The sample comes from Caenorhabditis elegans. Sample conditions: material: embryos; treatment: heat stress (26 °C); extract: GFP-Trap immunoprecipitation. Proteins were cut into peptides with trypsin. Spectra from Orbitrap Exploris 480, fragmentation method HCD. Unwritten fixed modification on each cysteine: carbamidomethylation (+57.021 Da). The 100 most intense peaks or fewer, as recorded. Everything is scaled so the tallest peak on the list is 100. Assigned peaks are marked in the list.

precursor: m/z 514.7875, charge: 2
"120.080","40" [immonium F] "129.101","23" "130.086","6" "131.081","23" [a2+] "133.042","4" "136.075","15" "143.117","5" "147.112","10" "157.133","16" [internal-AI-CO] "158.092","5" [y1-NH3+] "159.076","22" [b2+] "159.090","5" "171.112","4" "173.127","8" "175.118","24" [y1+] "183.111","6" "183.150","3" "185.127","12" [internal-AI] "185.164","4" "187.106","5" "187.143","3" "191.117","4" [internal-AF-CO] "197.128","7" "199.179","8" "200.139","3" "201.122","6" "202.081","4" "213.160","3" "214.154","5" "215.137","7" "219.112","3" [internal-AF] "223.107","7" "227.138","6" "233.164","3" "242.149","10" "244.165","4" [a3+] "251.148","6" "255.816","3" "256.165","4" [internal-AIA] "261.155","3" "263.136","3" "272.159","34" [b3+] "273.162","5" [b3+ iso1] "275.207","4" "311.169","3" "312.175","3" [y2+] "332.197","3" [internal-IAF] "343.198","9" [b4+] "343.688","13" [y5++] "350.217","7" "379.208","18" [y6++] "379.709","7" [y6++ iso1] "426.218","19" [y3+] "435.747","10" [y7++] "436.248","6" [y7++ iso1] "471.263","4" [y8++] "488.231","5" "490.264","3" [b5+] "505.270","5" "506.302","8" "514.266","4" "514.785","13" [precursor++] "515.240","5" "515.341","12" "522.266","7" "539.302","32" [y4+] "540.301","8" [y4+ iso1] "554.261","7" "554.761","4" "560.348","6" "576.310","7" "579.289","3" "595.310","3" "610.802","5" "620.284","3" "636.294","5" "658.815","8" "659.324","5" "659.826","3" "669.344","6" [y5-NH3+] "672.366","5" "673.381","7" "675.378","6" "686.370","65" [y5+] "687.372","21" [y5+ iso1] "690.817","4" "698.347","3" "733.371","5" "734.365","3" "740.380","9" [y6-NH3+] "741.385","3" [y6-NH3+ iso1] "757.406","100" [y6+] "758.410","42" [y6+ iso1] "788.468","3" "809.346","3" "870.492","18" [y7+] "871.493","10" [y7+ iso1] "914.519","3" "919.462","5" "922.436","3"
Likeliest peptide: SAIAFINHR [0.99]
Calculated mass: 1027.5563 Da
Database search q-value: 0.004
Taxon: Caenorhabditis elegans